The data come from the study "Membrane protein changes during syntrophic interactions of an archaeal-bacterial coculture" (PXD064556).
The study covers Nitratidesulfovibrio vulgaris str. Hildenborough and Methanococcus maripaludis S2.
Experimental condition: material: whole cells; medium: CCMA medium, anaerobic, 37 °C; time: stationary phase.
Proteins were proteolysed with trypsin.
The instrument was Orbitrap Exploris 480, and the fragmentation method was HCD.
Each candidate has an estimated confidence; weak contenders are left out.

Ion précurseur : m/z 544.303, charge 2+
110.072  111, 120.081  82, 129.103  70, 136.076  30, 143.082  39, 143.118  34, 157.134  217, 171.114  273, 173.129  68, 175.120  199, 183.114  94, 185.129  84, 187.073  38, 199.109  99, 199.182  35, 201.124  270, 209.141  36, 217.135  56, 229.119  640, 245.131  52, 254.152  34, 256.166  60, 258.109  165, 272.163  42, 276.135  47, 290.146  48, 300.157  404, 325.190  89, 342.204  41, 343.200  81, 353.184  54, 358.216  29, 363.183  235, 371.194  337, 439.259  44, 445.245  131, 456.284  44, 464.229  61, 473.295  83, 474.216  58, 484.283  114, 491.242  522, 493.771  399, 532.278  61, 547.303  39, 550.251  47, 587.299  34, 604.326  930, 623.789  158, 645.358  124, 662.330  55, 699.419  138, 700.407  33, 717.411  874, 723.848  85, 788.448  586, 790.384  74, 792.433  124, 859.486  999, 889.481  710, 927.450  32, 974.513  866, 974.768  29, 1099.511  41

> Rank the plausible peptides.
IDAALLQGMR
Chance of being right: 99%

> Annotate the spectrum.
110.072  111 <unassigned>, 120.081  82 <unassigned>, 129.103  70 <unassigned>, 136.076  30 <unassigned>, 143.082  39 <int(AA)>, 143.118  34 <unassigned>, 157.134  217 <int(AL-CO)>, 171.114  273 <unassigned>, 173.129  68 <unassigned>, 175.120  199 <y1>, 183.114  94 <unassigned>, 185.129  84 <int(AL)>, 187.073  38 <int(DA)>, 199.109  99 <unassigned>, 199.182  35 <unassigned>, 201.124  270 <a2>, 209.141  36 <unassigned>, 217.135  56 <unassigned>, 229.119  640 <b2>, 245.131  52 <unassigned>, 254.152  34 <unassigned>, 256.166  60 <int(AAL)>, 258.109  165 <int(DAA)>, 272.163  42 <a3>, 276.135  47 <unassigned>, 290.146  48 <unassigned>, 300.157  404 <b3>, 325.190  89 <unassigned>, 342.204  41 <unassigned>, 343.200  81 <a4>, 353.184  54 <b4-H2O>, 358.216  29 <unassigned>, 363.183  235 <y3>, 371.194  337 <b4>, 439.259  44 <unassigned>, 445.245  131 <unassigned>, 456.284  44 <a5>, 464.229  61 <unassigned>, 473.295  83 <unassigned>, 474.216  58 <y4-NH3>, 484.283  114 <b5>, 491.242  522 <y4>, 493.771  399 <unassigned>, 532.278  61 <unassigned>, 547.303  39 <unassigned>, 550.251  47 <unassigned>, 587.299  34 <y5-NH3>, 604.326  930 <y5>, 623.789  158 <unassigned>, 645.358  124 <unassigned>, 662.330  55 <unassigned>, 699.419  138 <unassigned>, 700.407  33 <unassigned>, 717.411  874 <y6>, 723.848  85 <unassigned>, 788.448  586 <y7>, 790.384  74 <unassigned>, 792.433  124 <unassigned>, 859.486  999 <y8>, 889.481  710 <unassigned>, 927.450  32 <unassigned>, 974.513  866 <y9>, 974.768  29 <unassigned>, 1099.511  41 <unassigned>

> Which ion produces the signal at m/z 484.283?
m/z 484.283 is identified as b5, representing the first 5 residues (IDAAL), charge 1+.

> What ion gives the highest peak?
You are looking at y8 at m/z 859.486, which corresponds to the last 8 residues (AALLQGMR), charge 1+.